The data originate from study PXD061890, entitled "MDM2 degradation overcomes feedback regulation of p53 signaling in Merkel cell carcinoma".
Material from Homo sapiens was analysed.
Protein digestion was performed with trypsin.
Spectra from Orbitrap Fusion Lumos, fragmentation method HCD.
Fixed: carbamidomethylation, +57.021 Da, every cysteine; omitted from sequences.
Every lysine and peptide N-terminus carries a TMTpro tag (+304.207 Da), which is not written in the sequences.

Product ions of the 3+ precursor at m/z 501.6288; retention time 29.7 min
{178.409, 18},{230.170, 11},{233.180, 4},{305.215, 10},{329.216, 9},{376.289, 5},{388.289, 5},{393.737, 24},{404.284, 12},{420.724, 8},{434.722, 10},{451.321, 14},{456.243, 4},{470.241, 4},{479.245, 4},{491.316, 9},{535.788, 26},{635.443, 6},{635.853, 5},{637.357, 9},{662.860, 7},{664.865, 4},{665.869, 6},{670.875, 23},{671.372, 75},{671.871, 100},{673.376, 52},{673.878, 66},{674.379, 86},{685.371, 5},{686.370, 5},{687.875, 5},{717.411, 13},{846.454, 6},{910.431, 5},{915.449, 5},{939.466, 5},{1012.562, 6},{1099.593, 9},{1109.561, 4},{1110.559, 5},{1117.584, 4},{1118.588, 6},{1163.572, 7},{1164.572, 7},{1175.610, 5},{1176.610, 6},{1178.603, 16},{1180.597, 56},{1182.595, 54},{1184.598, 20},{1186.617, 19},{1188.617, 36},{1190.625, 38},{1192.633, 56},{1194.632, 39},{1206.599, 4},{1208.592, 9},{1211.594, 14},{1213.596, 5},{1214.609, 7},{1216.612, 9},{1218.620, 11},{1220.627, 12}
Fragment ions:
  451.321 y1+
  635.443 y3+
  393.737 y4++
  1012.562 y6+
  1099.593 y7+
  404.284 b1+
  491.316 b2+
  717.411 b4+
  939.466 b6+
  376.289 a1+
  305.215 intact tag
Peptide: VSPEEAIK, carrying a sodium ion in place of a proton (+21.982 Da) at an undetermined site
Assignment confidence: weak, 40%
Alternative assignments: none in contention
Neutral mass: 1501.865 Da